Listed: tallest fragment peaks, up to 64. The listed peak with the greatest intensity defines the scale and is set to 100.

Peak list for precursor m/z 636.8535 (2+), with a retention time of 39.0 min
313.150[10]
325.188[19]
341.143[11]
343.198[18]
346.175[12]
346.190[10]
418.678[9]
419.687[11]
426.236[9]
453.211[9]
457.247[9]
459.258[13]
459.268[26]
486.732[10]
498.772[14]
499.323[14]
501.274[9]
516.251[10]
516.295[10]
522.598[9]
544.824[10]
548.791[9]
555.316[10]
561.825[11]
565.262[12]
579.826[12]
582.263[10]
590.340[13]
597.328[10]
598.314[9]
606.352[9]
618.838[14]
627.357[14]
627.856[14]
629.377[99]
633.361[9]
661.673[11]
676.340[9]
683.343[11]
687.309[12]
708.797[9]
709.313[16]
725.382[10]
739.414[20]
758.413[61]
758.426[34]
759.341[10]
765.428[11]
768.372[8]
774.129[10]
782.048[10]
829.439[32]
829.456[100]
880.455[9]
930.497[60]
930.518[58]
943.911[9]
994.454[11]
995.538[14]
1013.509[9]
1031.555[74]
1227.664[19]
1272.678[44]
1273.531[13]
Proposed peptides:
1. GAITTAEGLINGR [high, 99%]
Modified residues: none
Calculated monoisotopic mass: 1271.6834 Da
Mass error: +7.1 ppm
Cleavages seen: 7 of 12
Stretches of unproven order: G1-I3, G8-L9, N11-R13
Fragment annotation:
y3	346.190
y4	459.268
y6	629.377
y7	758.413
y8	829.456
y9	930.497
y10	1031.555
b4	343.198
y5-NH3	555.316
y9-NH3 2+	457.247
b4-H2O	325.188
b5-H2O	426.236
b8-H2O	683.343
parent-H2O 2+	627.856

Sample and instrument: The origin of the sample is Chryseobacterium nematophagum. The sample: material: culture supernatant (secreted proteins); time: overnight culture; extract: TCA precipitation. Enzymatic digestion was performed using trypsin. Acquisition instrument: timsTOF HT.